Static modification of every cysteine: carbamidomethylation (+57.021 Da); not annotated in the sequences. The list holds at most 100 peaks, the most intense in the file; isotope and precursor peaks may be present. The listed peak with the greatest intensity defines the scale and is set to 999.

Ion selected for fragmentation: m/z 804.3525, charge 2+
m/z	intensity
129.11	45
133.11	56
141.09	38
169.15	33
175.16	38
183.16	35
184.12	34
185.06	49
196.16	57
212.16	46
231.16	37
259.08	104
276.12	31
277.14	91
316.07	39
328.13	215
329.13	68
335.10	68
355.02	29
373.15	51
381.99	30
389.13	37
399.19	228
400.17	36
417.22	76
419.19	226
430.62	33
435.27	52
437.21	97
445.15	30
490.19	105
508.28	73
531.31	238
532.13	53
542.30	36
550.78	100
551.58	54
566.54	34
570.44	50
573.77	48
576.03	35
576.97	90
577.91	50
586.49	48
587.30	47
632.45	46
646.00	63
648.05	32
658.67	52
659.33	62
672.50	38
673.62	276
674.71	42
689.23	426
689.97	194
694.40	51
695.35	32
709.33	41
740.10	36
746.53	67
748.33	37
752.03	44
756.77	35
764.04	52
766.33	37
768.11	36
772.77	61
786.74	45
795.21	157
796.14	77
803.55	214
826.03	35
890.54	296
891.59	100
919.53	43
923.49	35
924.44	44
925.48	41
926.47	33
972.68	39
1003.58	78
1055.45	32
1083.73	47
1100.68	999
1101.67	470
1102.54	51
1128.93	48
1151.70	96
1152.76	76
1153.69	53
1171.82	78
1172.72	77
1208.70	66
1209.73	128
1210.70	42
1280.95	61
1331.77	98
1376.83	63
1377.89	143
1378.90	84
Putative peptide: EM[Oxidation]CAPLSGSQPVCR
Match confidence: 99%
PTMs: oxidation on M2 | Molecular formula: C63H106N20O23S3 | Backbone bonds with an ion: 9 of 13 | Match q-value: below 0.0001 | Precursor neutral mass: 1606.690 Da | Stretches of unproven order: E1-M2, S7-G8, P11-C13
Annotation: 175.16 is y1, 531.31 is y4, 659.33 is y5, 746.53 is y6, 890.54 is y8, 1003.58 is y9, 1100.68 is y10, 550.78 is y10++, 1171.82 is y11, 1331.77 is y12, 277.14 is b2, 437.21 is b3, 508.28 is b4, 1083.73 is y10-NH3, 259.08 is b2-H2O, 419.19 is b3-H2O, 490.19 is b4-H2O, 532.13 is y4 13C, 891.59 is y8 13C, 1101.67 is y10 13C

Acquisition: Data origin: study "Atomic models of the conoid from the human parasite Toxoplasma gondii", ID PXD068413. The sample material stems from Toxoplasma gondii. Protein digestion was performed with trypsin. The experiment used Orbitrap Eclipse as its mass spectrometer. The fragment scans are low resolution (about ±0.5 m/z).